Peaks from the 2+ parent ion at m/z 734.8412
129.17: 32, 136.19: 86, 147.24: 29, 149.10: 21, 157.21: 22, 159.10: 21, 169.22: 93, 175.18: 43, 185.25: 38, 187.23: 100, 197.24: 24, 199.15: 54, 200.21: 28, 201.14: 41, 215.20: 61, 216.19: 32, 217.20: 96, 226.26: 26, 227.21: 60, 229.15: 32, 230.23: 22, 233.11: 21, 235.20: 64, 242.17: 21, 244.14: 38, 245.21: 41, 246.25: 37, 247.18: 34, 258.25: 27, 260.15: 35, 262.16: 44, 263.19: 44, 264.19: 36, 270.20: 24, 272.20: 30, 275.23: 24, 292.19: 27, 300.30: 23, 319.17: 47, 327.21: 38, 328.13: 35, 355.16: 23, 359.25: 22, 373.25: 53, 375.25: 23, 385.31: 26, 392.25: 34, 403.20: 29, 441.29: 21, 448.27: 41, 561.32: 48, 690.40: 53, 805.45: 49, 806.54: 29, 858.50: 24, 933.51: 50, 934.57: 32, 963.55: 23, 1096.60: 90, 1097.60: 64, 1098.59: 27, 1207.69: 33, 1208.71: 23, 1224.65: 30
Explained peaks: {"175.18": "y1", "319.17": "y3", "448.27": "y4", "561.32": "y5", "690.40": "y6", "805.45": "y7", "403.20": "y7^2", "933.51": "y8", "1096.60": "y9", "1224.65": "y10", "245.21": "b2", "373.25": "b3", "157.21": "y1-18", "227.21": "b2-18", "355.16": "b3-18", "217.20": "a2", "136.19": "imm Y", "806.54": "y7 iso1", "934.57": "y8 iso1", "1097.60": "y9 iso1"}
Ranking:
  IMQYQDELESGR	99%
Modifications: none | Elemental formula: C61H97N17O23S | Calculated mass: 1467.6664 Da | Error: +1.0 ppm | Explained intensity: 39% | Backbone bonds with an ion: 9 of 11 | From protein: U2 snRNP-associated SURP motif-containing protein (LOC413578, A0A7M7IKF2) | Protein's organism: Apis mellifera

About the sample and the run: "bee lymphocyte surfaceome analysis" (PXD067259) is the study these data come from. Derived from Apis mellifera. Experimental condition: material: hemocytes; extract: cell-surface tryptic shaving peptides. Enzymatic digestion was performed using trypsin. Fragment spectra were generated by HCD and measured on Orbitrap Exploris 240. Expect fragment mass errors of up to 0.5 m/z.